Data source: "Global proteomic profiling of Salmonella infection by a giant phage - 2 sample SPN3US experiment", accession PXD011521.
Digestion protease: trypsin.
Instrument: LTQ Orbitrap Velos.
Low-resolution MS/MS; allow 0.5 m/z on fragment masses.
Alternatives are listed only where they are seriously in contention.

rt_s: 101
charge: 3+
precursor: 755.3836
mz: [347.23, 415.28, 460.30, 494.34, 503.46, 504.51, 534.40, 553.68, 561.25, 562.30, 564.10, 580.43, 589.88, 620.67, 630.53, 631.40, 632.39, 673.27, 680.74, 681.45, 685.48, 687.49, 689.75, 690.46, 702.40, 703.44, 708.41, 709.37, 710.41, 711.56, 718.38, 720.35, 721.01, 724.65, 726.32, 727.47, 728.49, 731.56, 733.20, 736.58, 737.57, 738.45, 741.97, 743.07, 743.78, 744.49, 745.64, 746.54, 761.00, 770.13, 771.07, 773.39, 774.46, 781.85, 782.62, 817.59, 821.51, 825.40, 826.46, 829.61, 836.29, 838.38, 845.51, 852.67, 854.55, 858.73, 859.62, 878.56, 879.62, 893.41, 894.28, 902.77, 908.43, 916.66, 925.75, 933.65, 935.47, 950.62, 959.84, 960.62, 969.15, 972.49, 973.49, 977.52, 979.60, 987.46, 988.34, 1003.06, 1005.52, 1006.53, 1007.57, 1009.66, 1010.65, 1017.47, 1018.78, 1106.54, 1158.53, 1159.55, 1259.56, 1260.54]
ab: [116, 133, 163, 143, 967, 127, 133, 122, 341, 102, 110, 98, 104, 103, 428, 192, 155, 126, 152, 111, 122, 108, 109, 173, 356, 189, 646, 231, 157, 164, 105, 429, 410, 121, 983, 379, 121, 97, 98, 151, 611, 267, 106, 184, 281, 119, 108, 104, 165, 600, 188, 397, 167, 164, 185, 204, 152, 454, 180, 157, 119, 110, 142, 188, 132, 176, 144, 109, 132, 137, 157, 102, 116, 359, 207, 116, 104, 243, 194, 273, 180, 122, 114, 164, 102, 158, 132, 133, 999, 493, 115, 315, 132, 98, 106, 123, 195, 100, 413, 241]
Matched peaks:
347.23: y3
460.30: y4
503.46: y9 2+
553.68: y10 2+
561.25: y5
562.30: y5 isotope
630.53: b12 2+
708.41: y6
709.37: y6 isotope
720.35: y13 2+
726.32: b7
727.47: b7 isotope
770.13: y14 2+
821.51: y7
825.40: b8
826.46: b8 isotope
852.67: b16 2+
908.43: y8
969.15: y18 2+
972.49: b9
987.46: y9-H2O
1005.52: y9
1006.53: y9 isotope
1018.78: y19 2+
1106.54: y10
1158.53: b11
1159.55: b11 isotope
1259.56: b12
1260.54: b12 isotope
Proposed sequence: LDVSPDVVFDATPSLFTLDGR - 0.99
Chemical formula: C102H158N24O34; Monoisotopic mass: 2263.1372 Da; Precursor error: -3.6 ppm; Bonds covered: 13 of 20; Observed mass: 2263.129 Da